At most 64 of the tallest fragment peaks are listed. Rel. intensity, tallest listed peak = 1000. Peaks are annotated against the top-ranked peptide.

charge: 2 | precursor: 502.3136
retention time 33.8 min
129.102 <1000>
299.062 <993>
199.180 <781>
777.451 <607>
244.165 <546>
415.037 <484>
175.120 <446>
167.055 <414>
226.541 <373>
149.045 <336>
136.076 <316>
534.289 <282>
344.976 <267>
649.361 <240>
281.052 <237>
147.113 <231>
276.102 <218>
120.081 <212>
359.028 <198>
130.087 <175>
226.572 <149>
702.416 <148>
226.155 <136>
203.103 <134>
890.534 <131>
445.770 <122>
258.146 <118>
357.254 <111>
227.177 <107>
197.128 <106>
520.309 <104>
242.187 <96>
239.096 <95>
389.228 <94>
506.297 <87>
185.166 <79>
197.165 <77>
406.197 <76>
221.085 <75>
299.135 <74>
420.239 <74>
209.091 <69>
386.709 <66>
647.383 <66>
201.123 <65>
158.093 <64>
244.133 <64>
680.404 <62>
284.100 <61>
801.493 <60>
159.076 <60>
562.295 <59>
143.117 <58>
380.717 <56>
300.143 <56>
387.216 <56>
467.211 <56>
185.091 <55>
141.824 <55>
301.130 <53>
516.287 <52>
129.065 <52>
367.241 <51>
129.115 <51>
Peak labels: y1 147.113 | y2 244.165 | y3 357.254 | y4 520.309 | y5 649.361 | y6 777.451 | y6 2+ 389.228 | y7 890.534 | y7 2+ 445.770 | b2 227.177 | b5 647.383 | y1-H2O 129.102 | y1-NH3 130.087 | y2-H2O 226.155 | y6-NH3 2+ 380.717 | a2 199.180 | int EYL 406.197 | int IKEY 534.289 | imm Y 136.076
Putative peptide: IIKEYLPK 99%
Monoisotopic mass: 1002.6114 Da; Precursor error: +1.3 ppm; Explained intensity: 44%; Protein match: Alcohol dehydrogenase, class IV (Ferpe_1132, H9UCJ0); Location: 212-219; Neutral mass: 1002.613 Da

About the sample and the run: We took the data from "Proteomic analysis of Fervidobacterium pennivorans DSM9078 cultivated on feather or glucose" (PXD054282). Species sampled: Fervidobacterium pennivorans DSM 9078. Experimental condition: strain: DSM 9078; genome: CP003260. Cleavage enzyme: trypsin. Instrument | Orbitrap Exploris 480.